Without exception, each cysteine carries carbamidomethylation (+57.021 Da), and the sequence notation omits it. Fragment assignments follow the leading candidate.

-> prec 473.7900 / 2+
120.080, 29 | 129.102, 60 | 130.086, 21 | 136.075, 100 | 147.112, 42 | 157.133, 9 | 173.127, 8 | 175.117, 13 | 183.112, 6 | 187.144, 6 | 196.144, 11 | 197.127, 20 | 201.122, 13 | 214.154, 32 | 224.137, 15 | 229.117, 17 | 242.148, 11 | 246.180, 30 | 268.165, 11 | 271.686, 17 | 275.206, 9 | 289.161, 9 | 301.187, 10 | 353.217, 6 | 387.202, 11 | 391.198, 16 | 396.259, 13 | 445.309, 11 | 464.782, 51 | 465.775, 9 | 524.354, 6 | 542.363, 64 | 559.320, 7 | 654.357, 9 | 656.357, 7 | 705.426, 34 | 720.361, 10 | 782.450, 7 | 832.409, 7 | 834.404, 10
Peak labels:
147.11: y1 +K
275.21: y2 +K
445.31: y4 +GL
542.36: y5 +P
271.69: y5(2+)
705.43: y6 +Y
353.22: y6(2+)
242.15: b2 +QL
129.10: y1-H2O
130.09: y1-NH3
224.14: b2-H2O
387.20: b3-H2O
654.36: b6-H2O
782.45: b7-H2O
214.15: a2
464.78: precursor-H2O(2+)
268.17: PGL internal
396.26: PGLK internal
136.08: Imm-Y
Candidate sequences: {"QLYPGLKK": "high, 99%"}
Intensity explained: 68%; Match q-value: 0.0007; Order not shown by the fragments: Q1-L2, G5-L6

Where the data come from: The biological source of the sample is Caenorhabditis elegans. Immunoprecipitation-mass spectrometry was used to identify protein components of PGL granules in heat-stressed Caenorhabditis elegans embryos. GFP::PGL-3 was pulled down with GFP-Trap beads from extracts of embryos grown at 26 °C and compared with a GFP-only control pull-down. Experimental condition: material: embryos; treatment: heat stress (26 °C); extract: GFP-Trap immunoprecipitation. Enzymatic digestion was performed using trypsin. The spectra come from Orbitrap Exploris 480, and fragmentation was by HCD.